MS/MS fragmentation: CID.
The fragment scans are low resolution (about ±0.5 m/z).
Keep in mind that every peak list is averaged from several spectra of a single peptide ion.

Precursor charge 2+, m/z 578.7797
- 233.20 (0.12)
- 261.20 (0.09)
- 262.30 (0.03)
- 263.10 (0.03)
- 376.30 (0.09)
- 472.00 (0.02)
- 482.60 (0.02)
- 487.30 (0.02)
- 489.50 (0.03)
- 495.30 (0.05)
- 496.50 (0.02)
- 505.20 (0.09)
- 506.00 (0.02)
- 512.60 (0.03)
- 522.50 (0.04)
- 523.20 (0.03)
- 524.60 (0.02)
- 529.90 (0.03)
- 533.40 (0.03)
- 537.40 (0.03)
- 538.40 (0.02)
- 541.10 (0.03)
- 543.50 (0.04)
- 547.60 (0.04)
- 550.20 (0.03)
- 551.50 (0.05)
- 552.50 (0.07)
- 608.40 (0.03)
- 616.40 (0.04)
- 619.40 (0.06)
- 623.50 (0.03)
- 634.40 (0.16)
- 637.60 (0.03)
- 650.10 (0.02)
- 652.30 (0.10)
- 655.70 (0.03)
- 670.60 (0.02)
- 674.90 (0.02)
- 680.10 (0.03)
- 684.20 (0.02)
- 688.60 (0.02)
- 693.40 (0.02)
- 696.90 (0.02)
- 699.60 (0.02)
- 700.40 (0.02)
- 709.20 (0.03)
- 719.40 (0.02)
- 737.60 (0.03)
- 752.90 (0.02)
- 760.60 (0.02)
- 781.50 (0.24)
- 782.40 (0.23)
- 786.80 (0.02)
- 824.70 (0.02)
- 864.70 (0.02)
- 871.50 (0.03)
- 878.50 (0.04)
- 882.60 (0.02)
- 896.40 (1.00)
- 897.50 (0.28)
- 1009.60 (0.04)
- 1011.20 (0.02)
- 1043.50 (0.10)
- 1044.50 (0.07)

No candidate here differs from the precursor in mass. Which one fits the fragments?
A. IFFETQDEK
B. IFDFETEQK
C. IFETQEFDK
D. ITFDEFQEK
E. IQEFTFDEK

Option B. Matching b and y ions: 5 for A, 12 for B, 7 for C, 6 for D and 5 for E.

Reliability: very strong
Peak assignments: a(2) 233.20, b(2) 261.20, b(3) 376.30, y(4)-H2O 487.30, y(4) 505.20, b(4) 523.20, y(5)-H2O 616.40, y(5) 634.40, b(5) 652.30, y(6) 781.50, y(7)-H2O 878.50, b(7) 882.60, y(7) 896.40, y(7) 13C 897.50, y(8) 1043.50, y(8) 13C 1044.50